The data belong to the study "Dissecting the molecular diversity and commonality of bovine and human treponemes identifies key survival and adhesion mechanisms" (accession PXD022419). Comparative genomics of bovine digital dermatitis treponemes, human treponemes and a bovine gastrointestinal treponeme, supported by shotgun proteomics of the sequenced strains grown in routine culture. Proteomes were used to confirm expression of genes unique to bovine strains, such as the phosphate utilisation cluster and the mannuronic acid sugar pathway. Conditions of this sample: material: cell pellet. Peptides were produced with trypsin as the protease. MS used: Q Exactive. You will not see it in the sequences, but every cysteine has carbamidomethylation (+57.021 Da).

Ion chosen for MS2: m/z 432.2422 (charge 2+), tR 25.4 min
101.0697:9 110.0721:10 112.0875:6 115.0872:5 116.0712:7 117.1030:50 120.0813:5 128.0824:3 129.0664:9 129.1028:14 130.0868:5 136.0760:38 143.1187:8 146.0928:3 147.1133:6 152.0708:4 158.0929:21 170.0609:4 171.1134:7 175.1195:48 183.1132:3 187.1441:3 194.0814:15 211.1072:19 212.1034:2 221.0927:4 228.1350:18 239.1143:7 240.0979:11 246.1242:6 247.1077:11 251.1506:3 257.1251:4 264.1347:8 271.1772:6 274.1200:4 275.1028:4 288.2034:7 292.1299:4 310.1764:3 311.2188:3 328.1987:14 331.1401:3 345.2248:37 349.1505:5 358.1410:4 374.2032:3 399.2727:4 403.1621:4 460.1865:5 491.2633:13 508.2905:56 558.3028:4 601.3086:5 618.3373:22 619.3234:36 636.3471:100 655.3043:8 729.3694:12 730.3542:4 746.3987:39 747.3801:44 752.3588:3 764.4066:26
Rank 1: VQQYGLR (99%)
PTMs: none; Elemental formula: C38H62N12O11; Monoisotopic mass: 862.4661 Da; Mass error: +4.3 ppm; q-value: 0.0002; Observed mass: 862.470 Da; Order not shown by the fragments: none
Interpreted peaks:
636.3471 y5
508.2905 y4
175.1195 y1
747.3801 y6-17
136.0760 immonium Y
345.2248 y3
619.3234 y5-17
764.4066 y6
158.0929 y1-17
211.1072 b2-17
228.1350 b2
328.1987 a3
491.2633 y4-17
101.0697 immonium Q
143.1187 internal GL-28
264.1347 internal QY-28
171.1134 internal GL
288.2034 y2
271.1772 y2-17
112.0875 immonium R-17
349.1505 internal QYG
292.1299 internal QY
221.0927 internal YG
257.1251 internal QQ